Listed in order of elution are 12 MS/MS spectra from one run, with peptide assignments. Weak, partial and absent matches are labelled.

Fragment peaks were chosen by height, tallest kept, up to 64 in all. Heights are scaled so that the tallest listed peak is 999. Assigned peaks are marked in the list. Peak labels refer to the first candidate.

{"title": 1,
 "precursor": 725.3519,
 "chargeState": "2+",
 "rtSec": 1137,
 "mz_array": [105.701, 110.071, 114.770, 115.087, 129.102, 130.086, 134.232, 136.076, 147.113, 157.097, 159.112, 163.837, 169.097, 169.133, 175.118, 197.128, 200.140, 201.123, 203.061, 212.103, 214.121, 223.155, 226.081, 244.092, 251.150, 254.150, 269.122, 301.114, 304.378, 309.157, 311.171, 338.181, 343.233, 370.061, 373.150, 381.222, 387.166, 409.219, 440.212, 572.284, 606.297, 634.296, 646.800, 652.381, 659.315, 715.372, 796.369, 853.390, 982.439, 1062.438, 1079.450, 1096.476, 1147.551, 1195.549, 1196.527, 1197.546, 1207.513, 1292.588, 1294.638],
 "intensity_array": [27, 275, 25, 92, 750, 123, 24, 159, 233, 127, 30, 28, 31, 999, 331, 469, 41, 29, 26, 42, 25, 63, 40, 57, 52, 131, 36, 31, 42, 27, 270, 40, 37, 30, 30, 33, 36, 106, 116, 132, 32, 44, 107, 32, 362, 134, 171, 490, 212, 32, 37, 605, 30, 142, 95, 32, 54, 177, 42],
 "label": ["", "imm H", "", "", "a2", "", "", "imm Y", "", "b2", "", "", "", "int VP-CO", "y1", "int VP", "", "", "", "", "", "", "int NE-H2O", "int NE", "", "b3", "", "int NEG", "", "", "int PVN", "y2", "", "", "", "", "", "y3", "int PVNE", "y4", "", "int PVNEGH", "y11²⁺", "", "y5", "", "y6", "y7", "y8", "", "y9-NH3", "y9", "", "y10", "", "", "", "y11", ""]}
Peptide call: GVPVNEGHSYAYR isolated at M+1
Match confidence: 0.99

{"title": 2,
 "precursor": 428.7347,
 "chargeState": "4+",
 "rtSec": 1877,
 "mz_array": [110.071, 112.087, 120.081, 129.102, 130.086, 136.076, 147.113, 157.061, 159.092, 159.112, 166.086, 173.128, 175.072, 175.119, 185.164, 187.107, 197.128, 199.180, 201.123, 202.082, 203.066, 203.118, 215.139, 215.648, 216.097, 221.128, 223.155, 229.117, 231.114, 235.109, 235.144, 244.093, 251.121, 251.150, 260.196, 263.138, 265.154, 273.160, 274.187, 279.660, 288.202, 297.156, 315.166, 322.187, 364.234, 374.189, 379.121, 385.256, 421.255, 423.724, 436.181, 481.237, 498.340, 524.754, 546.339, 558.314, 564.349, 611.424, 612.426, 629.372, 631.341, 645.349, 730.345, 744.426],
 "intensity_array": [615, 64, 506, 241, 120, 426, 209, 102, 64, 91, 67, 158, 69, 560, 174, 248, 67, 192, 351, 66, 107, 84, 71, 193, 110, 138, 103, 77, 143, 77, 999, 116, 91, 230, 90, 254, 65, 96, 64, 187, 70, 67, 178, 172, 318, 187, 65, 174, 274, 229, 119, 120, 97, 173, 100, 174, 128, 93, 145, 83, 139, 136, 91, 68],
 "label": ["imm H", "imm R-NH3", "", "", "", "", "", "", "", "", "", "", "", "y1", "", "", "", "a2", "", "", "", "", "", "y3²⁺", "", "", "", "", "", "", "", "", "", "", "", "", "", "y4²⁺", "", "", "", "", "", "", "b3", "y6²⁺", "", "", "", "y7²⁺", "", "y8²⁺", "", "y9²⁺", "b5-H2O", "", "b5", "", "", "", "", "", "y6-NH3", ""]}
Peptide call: LLHISVSDVSDDVRR isolated at M+1
Match confidence: 0.99

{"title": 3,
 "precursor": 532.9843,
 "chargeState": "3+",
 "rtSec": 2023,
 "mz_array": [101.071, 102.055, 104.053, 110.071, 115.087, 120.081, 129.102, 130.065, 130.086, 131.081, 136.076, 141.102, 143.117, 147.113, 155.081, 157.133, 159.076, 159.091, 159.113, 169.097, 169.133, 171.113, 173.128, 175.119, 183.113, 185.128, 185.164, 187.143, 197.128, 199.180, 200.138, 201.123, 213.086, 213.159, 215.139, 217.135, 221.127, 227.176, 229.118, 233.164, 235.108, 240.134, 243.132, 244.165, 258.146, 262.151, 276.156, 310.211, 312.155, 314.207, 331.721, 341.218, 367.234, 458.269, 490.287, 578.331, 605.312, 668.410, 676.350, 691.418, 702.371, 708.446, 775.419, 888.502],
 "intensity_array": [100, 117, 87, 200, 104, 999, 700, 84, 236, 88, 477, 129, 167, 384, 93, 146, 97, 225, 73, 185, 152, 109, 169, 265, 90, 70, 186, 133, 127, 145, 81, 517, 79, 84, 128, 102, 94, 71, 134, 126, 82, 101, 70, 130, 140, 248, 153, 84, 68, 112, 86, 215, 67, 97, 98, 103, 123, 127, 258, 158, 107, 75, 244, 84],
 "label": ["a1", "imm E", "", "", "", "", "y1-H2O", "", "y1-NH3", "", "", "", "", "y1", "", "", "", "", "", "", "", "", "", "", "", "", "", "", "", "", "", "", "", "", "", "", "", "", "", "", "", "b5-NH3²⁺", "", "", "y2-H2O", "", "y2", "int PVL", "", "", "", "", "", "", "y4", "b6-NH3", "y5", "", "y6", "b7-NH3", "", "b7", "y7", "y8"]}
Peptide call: QAAKPVLIVADTIEK isolated at M+1
Match confidence: 0.98

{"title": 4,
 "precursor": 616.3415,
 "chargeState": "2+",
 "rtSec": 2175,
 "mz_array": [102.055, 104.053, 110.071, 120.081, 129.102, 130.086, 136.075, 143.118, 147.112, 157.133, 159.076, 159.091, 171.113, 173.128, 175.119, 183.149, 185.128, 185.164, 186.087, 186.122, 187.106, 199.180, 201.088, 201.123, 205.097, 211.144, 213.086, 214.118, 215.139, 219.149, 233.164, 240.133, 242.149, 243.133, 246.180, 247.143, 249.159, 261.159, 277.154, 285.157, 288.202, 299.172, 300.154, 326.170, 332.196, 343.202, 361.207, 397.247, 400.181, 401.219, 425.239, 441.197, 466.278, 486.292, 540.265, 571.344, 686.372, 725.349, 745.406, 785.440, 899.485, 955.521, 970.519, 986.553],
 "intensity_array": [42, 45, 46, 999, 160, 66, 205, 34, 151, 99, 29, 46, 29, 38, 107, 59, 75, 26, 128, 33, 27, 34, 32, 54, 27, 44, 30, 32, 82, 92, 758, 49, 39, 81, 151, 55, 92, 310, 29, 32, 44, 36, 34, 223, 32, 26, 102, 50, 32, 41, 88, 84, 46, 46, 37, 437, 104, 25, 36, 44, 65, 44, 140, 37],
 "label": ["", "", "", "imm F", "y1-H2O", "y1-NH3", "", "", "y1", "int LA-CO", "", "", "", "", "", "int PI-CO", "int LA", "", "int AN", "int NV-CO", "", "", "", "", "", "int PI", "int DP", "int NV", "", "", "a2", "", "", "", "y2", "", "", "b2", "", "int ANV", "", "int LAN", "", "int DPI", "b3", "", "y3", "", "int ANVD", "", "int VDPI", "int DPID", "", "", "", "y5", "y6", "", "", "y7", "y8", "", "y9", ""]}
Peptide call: FLANVDPIDVK isolated at M+1
Match confidence: 0.99

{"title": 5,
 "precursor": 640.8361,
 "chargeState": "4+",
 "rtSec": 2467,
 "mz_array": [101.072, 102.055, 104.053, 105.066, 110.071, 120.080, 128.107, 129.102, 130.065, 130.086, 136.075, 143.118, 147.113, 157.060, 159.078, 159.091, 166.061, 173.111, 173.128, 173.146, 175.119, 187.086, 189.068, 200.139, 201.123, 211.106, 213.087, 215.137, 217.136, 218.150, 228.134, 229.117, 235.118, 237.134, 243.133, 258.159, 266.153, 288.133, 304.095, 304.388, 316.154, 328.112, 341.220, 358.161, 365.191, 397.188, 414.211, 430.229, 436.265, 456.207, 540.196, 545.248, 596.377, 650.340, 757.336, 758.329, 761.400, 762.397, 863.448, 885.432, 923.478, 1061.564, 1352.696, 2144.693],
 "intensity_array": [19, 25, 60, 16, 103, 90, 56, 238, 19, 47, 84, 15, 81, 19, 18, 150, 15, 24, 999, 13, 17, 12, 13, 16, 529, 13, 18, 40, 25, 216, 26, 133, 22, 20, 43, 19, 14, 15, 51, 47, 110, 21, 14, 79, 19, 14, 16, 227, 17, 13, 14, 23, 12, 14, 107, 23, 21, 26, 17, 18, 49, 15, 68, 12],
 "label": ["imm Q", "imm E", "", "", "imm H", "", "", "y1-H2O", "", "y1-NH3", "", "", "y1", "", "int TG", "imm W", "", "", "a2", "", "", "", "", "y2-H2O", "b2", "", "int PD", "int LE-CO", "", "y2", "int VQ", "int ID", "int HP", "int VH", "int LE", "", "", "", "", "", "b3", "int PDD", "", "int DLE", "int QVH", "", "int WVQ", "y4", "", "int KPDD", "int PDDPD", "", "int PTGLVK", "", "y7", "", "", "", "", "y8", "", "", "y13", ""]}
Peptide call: SIDLEWVQVHPTGLVKPDDPDAK isolated at M+1
Match confidence: 0.90

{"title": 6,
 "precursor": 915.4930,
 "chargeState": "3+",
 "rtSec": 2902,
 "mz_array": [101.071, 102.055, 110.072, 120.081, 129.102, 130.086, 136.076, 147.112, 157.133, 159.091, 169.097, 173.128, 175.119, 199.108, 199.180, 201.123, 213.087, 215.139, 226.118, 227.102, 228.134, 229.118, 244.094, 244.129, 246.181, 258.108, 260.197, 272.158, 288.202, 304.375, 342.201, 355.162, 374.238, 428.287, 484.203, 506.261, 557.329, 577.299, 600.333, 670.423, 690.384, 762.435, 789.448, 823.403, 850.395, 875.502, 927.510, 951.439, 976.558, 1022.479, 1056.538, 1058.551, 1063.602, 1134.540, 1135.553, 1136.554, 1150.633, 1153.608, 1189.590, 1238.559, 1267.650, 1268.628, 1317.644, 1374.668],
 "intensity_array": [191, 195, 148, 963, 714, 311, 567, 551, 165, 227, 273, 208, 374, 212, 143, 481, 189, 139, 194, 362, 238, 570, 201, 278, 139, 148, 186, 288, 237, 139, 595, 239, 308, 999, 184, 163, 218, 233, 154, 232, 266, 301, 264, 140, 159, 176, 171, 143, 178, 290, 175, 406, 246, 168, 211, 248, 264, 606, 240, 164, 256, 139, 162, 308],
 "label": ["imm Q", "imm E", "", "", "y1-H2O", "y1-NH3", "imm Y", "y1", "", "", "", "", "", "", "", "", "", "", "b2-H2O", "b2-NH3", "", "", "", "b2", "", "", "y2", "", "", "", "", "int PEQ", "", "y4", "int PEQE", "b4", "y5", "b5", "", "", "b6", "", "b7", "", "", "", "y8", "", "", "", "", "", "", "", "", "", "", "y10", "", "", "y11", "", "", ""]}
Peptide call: DKYVAIVSTVVETANPEQEIEPAIK isolated at M+1
Match confidence: 0.90

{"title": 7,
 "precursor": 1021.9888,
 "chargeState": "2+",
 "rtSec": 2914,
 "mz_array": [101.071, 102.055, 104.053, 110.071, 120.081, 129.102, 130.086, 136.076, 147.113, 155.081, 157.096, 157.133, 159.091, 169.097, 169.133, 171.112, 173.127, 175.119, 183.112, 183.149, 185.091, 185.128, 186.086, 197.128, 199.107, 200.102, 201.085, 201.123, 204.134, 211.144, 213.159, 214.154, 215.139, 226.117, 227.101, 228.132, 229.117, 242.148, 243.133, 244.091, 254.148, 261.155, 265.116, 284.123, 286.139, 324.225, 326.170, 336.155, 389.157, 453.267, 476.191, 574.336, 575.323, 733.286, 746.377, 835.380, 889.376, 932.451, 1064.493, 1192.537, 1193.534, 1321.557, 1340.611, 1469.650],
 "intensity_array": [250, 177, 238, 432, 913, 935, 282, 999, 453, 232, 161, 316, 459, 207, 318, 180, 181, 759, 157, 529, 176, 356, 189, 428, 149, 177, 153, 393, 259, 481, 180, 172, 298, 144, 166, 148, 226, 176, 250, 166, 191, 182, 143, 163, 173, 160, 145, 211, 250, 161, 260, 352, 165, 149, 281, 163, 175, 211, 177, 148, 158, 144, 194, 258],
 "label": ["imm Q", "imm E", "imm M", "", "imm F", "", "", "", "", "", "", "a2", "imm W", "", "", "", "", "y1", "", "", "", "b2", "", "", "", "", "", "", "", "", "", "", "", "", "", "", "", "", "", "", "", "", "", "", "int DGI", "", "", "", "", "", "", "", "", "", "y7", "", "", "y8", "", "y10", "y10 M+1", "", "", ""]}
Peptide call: AITSTVEFEMWGDGIQTR isolated at M+2
Match confidence: 0.65
Competing matches: other (0.35)

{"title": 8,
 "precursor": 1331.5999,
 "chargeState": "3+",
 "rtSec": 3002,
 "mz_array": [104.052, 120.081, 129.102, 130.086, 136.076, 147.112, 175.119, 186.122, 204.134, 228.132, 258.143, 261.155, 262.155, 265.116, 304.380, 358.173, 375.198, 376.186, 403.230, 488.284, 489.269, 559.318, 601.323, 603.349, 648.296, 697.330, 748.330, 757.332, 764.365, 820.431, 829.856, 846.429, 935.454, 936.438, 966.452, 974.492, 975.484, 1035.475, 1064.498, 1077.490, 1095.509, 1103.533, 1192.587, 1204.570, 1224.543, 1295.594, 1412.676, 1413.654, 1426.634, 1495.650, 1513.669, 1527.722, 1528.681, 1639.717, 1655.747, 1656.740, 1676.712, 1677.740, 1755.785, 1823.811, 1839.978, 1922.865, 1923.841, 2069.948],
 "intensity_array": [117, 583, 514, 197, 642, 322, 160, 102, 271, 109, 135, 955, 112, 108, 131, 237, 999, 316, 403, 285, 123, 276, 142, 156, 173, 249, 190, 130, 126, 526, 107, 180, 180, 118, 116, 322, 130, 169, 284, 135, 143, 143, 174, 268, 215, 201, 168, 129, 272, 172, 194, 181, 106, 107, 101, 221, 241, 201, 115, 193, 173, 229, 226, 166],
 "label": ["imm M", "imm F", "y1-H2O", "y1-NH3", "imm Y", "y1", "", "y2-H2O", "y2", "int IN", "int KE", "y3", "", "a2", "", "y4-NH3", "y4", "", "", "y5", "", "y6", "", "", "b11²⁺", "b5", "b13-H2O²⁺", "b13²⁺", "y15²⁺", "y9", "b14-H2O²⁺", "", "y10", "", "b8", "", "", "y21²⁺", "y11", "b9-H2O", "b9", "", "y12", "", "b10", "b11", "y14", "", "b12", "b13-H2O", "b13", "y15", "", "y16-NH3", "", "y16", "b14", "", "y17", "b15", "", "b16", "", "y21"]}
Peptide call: EYTFRPTAEEAMSYFVGEGAVEN(deam)GYKEDGGFAINGGK isolated at M+1
Match confidence: 0.90

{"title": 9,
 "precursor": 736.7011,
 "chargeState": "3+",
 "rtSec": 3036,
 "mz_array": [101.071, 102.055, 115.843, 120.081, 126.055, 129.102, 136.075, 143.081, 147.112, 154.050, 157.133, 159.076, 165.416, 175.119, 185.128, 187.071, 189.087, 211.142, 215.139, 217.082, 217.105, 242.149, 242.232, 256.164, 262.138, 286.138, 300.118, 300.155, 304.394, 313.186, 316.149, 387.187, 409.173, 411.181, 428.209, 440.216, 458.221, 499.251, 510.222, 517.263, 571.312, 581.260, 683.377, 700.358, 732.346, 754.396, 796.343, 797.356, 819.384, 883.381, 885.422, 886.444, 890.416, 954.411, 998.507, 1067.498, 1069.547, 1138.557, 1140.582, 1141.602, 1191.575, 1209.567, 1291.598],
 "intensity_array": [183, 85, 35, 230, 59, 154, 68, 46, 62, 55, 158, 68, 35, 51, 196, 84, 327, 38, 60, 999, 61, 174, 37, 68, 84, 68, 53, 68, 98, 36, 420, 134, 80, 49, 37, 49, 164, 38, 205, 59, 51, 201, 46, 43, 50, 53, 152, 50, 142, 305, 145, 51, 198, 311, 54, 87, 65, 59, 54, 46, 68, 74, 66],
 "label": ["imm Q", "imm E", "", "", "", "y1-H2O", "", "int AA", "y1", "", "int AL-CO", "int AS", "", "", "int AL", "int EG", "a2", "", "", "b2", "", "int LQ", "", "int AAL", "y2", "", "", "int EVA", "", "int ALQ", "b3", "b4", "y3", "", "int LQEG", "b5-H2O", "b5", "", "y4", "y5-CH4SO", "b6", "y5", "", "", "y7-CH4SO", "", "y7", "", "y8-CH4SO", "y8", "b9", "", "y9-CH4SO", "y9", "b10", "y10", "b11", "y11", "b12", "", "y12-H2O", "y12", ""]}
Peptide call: SEVAALQEGLAALASSQATM(ox)DK isolated at M+1
Match confidence: 0.99

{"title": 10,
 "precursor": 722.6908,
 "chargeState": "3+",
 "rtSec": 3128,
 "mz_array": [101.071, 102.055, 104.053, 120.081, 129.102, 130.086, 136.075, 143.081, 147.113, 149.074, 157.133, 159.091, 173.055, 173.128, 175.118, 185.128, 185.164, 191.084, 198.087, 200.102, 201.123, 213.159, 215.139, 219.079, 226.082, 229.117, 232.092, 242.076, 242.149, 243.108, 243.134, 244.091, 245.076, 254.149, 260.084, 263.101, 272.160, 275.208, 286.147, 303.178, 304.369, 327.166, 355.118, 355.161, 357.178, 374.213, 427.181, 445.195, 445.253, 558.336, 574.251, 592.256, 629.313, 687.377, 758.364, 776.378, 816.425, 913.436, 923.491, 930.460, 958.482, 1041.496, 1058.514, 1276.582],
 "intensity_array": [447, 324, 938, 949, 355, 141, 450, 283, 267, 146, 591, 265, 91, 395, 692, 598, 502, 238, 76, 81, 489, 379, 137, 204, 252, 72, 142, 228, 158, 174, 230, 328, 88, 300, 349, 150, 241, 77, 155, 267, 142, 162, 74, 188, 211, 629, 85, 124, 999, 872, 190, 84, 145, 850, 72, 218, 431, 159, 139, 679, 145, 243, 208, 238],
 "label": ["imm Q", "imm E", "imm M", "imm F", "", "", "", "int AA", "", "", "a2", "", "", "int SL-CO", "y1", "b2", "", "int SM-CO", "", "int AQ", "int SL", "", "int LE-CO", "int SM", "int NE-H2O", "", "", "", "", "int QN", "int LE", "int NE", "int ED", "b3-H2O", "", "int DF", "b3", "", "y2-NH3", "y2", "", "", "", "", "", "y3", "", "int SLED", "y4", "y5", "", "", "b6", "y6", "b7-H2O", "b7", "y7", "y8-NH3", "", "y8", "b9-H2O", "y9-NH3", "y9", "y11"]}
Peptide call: LASLEDFISMQNEELAAQR isolated at M+1
Match confidence: 0.99

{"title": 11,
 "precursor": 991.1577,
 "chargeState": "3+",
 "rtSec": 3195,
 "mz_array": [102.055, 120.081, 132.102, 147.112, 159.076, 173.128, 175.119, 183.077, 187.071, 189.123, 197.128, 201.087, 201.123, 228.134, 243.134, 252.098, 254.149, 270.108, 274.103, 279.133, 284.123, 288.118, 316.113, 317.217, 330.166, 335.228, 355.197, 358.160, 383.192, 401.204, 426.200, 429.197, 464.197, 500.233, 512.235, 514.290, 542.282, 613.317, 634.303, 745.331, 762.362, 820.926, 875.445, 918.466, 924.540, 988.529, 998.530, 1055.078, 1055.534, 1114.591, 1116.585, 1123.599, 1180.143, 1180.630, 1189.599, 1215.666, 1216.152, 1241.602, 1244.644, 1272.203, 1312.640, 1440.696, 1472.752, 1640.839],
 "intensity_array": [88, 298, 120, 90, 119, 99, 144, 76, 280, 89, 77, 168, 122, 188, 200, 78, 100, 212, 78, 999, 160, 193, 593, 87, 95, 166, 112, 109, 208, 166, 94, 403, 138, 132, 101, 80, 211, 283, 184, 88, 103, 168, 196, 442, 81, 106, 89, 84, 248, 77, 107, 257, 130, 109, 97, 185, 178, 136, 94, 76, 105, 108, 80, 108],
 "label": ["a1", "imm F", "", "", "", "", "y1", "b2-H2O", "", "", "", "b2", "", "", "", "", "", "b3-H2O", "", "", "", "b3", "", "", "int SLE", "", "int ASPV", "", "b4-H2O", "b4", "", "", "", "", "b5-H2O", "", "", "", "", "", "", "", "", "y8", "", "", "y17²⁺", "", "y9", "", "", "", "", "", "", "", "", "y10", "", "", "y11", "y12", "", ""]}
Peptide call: EASLEAESASPVLFVQAWHPEFAAVER isolated at M+1
Match confidence: 0.90

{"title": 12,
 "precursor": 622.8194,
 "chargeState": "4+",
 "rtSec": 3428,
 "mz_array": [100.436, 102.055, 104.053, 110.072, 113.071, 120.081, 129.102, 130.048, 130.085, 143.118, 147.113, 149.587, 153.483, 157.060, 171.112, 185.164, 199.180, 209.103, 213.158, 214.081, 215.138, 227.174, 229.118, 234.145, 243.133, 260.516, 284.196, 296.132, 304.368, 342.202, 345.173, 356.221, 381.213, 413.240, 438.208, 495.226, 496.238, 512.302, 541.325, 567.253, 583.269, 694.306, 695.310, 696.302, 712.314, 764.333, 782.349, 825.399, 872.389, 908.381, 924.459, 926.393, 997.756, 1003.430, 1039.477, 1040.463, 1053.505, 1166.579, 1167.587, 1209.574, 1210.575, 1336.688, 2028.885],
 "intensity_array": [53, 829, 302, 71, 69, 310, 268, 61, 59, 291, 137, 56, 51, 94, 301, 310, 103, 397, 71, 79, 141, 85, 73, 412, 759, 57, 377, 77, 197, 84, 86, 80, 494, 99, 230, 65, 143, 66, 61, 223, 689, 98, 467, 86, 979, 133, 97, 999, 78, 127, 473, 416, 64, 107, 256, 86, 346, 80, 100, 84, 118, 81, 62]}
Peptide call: none found

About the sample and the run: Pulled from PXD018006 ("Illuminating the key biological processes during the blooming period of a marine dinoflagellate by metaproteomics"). Sample organism: Prorocentrum donghaiense. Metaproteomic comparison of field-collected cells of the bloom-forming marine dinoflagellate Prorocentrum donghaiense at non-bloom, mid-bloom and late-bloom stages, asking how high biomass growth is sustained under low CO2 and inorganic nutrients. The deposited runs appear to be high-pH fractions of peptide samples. Conditions of this sample: material: cells (field phytoplankton); setting: coastal sea, dinoflagellate bloom area; extract: tryptic peptides, high-pH reversed-phase fraction. Enzyme used for proteolysis: trypsin. Fragmentation was carried out by HCD, with Q Exactive HF as the instrument.